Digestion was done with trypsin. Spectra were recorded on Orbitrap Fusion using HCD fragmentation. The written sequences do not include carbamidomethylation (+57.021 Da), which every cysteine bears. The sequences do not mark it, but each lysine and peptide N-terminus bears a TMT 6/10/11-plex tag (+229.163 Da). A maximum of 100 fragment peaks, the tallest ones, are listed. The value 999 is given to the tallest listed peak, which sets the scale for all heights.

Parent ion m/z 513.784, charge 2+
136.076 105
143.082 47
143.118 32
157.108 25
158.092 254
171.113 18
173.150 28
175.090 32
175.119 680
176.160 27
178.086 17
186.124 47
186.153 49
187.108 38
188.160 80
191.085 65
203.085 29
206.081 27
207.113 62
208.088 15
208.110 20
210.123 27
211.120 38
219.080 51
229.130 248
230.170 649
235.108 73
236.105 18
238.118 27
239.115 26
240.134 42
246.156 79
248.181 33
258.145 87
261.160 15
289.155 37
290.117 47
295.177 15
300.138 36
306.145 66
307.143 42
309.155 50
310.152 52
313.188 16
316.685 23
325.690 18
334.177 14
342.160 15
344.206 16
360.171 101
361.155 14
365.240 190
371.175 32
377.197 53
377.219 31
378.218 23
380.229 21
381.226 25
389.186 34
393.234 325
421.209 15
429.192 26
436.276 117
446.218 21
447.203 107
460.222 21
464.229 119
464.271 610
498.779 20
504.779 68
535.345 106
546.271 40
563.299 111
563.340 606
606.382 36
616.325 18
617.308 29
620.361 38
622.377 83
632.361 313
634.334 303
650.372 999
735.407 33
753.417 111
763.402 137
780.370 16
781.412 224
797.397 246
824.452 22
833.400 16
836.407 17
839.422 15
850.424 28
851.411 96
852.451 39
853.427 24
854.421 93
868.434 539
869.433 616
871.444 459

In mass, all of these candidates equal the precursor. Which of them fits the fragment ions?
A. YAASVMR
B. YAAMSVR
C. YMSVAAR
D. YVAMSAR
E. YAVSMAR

Choose E, YAVSMAR. Count the b and y ions that match: 6 for A, 6 for B, 6 for C, 8 for D and 12 for E.

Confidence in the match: secure
Peak annotations: imm. Y 136.076, internal-AV-CO 143.118, y1-H2O 157.108, y1-NH3 158.092, internal-AV 171.113, internal-MA-CO 175.090, y1 175.119, internal-VS 187.108, internal-SM-CO 191.085, internal-MA 203.085, internal-SM 219.080, y2-NH3 229.130, tag ion 230.170, internal-AVS-H2O 240.134, y2 246.156, internal-AVS 258.145, internal-SMA 290.117, y6-NH3 2+ 309.155, y3-NH3 360.171, a1 365.240, y3 377.197, internal-AVSM 389.186, b1 393.234, a2 436.276, y4-H2O 446.218, y4-NH3 447.203, y4 464.229, b2 464.271, precursor-H2O 2+ 504.779, a3 535.345, y5-NH3 546.271, y5 563.299, b3 563.340, y6-H2O 616.325, y6-NH3 617.308, a4 622.377, b4-H2O 632.361, y6 634.334, b4 650.372, a5 753.417, b5-H2O 763.402, b5 781.412, a6 824.452, b6 852.451